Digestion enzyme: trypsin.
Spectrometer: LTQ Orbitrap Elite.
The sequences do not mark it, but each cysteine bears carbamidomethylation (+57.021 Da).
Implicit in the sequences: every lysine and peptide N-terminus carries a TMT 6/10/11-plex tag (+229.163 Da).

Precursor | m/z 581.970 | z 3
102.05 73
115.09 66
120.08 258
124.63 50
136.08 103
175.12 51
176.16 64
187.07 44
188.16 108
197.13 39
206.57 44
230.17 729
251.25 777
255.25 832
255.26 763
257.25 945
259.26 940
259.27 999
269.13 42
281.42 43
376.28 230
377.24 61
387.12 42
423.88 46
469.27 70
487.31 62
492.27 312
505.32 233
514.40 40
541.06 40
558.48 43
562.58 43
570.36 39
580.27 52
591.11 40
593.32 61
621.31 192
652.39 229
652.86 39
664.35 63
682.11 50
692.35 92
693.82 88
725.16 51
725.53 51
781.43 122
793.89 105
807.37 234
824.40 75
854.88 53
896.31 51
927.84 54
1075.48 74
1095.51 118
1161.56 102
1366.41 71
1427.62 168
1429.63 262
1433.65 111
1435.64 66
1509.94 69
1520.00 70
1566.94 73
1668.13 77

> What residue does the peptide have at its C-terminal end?
Lysine, written K.

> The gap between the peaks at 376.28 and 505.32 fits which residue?
They sit 129.04 apart, and that matches glutamate (E) (residue mass 129.04).

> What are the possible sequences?
FDEADREFEK (prob. 99%)

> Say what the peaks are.
- 102.05: immonium E
- 120.08: immonium F
- 230.17: whole tag
- 376.28: y(1)
- 377.24: b(1)
- 469.27: y(5)++
- 487.31: y(2)-H2O
- 492.27: b(2)
- 505.32: y(2)
- 593.32: a(3)
- 621.31: b(3)
- 652.39: y(3)
- 664.35: a(4)
- 692.35: b(4)
- 781.43: y(4)
- 807.37: b(5)
- 1075.48: b(7)-NH3

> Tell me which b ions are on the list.
b1, b2, b3, b4 and b5.

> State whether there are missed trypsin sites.
Missed after R6; count 1.

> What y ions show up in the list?
y1, y2, y3, y4 and y5.